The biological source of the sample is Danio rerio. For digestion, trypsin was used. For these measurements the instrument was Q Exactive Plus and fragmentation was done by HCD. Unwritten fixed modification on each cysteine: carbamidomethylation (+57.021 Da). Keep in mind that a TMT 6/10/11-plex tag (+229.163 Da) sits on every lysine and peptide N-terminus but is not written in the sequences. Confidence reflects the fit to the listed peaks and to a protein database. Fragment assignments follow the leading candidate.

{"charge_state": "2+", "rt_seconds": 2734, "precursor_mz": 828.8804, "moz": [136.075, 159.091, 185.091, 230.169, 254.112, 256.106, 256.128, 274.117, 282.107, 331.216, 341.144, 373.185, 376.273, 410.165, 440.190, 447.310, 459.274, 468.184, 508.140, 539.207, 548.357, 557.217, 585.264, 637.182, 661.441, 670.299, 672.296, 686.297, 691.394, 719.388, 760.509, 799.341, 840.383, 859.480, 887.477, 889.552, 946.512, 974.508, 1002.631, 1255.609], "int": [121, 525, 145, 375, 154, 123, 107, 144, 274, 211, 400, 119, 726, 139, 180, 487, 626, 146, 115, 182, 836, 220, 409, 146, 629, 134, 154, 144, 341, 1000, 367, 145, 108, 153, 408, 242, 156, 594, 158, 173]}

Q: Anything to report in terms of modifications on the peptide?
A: Yes, the peptide has phosphorylation on S10.

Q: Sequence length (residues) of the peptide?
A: The peptide has 12 residues.

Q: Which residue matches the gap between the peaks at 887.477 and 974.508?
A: A gap of 87.031 fits serine (S), residue mass 87.032.

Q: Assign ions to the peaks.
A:
b1: 331.216
b2: 459.274
b4: 719.388
b6: 887.477
b7: 974.508
y3-98: 373.185
y5-98: 585.264
y6-98: 672.296
y8-98: 840.383
b10-98: 1255.609
a4: 691.394
a6: 859.480
a7: 946.512
internal PAS: 256.128
imm(Y): 136.075
imm(W): 159.091
intact tag: 230.169

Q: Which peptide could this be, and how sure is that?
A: TQPYPASPDS(+79.97)WV
Certainty: 0.99
Could also be: -

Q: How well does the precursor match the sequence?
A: The m/z should be 828.8790 in theory, so the error is +1.6 ppm.

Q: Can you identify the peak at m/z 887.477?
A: The signal at m/z 887.477 corresponds to b6, namely the first 6 residues (TQPYPA), charge 1+.

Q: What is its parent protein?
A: Plakophilin-4 isoform X1 (pkp4, A0AB32TXB9), residues 1131 to 1142.

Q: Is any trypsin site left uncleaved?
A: Zero missed sites.